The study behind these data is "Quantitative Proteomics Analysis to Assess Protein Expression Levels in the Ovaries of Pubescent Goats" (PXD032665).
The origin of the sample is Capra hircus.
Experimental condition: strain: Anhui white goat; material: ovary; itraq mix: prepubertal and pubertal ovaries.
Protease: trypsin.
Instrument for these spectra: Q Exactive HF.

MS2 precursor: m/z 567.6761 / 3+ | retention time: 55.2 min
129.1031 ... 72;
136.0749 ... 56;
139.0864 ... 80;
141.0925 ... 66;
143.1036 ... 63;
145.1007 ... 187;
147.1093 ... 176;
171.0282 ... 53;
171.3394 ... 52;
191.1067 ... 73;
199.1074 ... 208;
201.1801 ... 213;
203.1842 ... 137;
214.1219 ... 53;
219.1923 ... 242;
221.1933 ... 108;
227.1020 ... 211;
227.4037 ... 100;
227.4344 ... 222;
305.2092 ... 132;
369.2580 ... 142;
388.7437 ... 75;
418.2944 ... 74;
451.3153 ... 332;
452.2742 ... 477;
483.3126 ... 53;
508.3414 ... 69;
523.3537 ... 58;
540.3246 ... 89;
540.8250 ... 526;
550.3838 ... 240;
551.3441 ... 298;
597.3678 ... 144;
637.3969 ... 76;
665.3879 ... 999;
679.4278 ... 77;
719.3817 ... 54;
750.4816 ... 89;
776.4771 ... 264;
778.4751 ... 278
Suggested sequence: (+304.21)-FVNLFPEVK(+304.21)
Confidence: near certain, 99%
Alternatives: nothing close
Modified residues: an iTRAQ 8-plex tag on the N-terminus and an iTRAQ 8-plex tag on K9
Formula: C68[13C]14H129N17[15N]2O19
Error: -3.4 ppm
Share of listed intensity explained: 55%
Bonds covered: 8 of 8
Measured neutral mass: 1700.006 Da
Order taken from the database: none
Peak identities: 199.1074 (internal PE-CO), 227.1020 (internal PE), 305.2092 (cleaved tag), 388.7437 (y4++), 451.3153 (y1), 452.2742 (b1), 523.3537 (a2), 550.3838 (y2), 551.3441 (b2), 637.3969 (a3), 665.3879 (b3), 679.4278 (y3), 750.4816 (a4), 776.4771 (y4), 778.4751 (b4)